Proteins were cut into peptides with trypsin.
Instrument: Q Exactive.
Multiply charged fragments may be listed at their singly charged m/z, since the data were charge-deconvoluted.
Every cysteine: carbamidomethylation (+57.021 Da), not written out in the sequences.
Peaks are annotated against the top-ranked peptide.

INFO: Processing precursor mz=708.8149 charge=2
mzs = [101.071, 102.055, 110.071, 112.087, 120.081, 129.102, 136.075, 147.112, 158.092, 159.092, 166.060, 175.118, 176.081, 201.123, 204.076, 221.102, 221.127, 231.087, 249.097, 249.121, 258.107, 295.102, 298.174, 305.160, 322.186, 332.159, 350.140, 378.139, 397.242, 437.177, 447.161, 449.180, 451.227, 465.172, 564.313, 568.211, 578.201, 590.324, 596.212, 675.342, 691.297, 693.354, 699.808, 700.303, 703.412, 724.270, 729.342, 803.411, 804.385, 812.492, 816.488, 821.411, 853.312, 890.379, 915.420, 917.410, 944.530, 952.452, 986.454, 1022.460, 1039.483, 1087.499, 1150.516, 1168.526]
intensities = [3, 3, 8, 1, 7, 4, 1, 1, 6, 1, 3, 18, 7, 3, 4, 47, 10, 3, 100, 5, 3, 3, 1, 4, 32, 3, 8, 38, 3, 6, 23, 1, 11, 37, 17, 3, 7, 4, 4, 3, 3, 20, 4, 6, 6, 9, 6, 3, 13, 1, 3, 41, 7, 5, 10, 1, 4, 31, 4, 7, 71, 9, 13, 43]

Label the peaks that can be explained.
imm Q	101.071
imm E	102.055
imm H	110.071
imm R-NH3	112.087
imm F	120.081
y1-NH3	158.092
y1	175.118
a2	221.102
b2-H2O	231.087
b2	249.097
int(QE)	258.107
y2-NH3	305.160
y2	322.186
a3	350.140
b3	378.139
a4	437.177
b4-H2O	447.161
y3	451.227
b4	465.172
y4	564.313
b5-H2O	578.201
b5	596.212
y5-H2O	675.342
y5	693.354
precursor-H2O++	699.808
precursor-NH3++	700.303
b6	724.270
y6-NH3	804.385
y6	821.411
b7	853.312
y7	952.452
y8-NH3	1022.460
y8	1039.483
y9-H2O	1150.516
y9	1168.526

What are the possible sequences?
(pyro)-QHESMQELEFR, near certain

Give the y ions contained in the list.
y1, y2, y3, y4, y5, y6, y7, y8 and y9.

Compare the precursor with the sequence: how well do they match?
Theoretical m/z = 708.8143, thus error = +0.9 ppm.